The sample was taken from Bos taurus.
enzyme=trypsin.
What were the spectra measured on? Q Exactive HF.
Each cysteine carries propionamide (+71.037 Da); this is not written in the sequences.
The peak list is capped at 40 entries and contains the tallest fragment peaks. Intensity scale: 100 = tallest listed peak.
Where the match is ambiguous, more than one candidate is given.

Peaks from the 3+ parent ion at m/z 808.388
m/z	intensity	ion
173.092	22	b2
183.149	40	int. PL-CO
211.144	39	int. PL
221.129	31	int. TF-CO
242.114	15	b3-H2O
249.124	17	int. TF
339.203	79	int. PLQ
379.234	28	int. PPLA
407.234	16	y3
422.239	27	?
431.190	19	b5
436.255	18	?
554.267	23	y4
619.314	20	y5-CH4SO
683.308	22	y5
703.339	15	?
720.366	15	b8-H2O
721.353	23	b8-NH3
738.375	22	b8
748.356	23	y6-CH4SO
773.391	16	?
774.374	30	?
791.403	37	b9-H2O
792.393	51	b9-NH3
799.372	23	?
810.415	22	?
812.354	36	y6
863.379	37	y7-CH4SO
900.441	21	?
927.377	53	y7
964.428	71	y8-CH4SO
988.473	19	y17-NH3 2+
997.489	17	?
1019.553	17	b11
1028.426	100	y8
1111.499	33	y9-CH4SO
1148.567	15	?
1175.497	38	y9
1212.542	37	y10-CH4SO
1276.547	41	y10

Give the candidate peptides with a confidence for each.
ATSNGPPLAPLQTFTDEEM(+15.99)M(+15.99)IK [near certain, 99%]

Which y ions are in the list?
y3, y4, y5, y6, y7, y8, y9 and y10.

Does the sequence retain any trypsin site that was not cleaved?
Missed cleavages: none.